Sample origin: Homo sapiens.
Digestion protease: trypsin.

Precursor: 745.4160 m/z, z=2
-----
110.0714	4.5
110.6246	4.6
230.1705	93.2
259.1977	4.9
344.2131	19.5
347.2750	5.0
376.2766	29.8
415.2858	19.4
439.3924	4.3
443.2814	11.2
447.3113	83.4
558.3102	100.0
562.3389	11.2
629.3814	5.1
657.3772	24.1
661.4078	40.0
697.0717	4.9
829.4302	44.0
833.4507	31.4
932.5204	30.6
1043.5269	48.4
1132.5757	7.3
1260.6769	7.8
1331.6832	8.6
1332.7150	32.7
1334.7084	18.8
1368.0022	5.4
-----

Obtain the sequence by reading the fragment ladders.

The uncharged mass of the precursor at m/z 745.4160 (2+) is 1488.817 Da.

Starting from water plus a proton (19.018), the y series reads from the C-terminus:
y1 376.2766: +357.2588 = K(+229.16)
y2 447.3113: +71.0347 = A
y3 562.3389: +115.0276 = D
y4 661.4078: +99.0689 = V
y6 833.4507: +172.0429 = a gap (could be D + G, in either order)
y7 932.5204: +99.0697 = V
How far from the last y ion to MH+? 557.30 = residues not identified by this step

The b ions, taken from the N-terminus, build up from a proton (1.007):
b 344.2131: +343.2058 = perhaps N, or G + G, after taking off the terminal +229.16
b 443.2814: +99.0683 = V
b 558.3102: +115.0288 = D
b 657.3772: +99.0670 = V
b 829.4302: +172.0530 = a gap (could be D + G, in either order)
b 1043.5269: +214.0967 = a gap (could be D + V, in either order)
Gap from the last b ion to MH+ - H2O: 428.29 = a gap (could be A + K(+229.16), in either order)

These singly charged ions give only part of the sequence: [343.2058]VDV[172.0530]VDAK[TMT6plex].

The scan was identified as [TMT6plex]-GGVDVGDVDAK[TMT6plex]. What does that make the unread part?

- [TMT6plex]-GG: calculated 343.206, observed 343.2058
- GD: calculated 172.048, observed 172.0530
The peptide's calculated mass is 1488.819 Da.

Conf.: firm
Fragment assignments: [(230.1705, "intact tag"), (259.1977, "a1"), (344.2131, "b2"), (376.2766, "y1"), (415.2858, "a3"), (443.2814, "b3"), (447.3113, "y2"), (558.3102, "b4"), (562.3389, "y3"), (629.3814, "a5"), (657.3772, "b5"), (661.4078, "y4"), (829.4302, "b7"), (833.4507, "y6"), (932.5204, "y7"), (1043.5269, "b9")]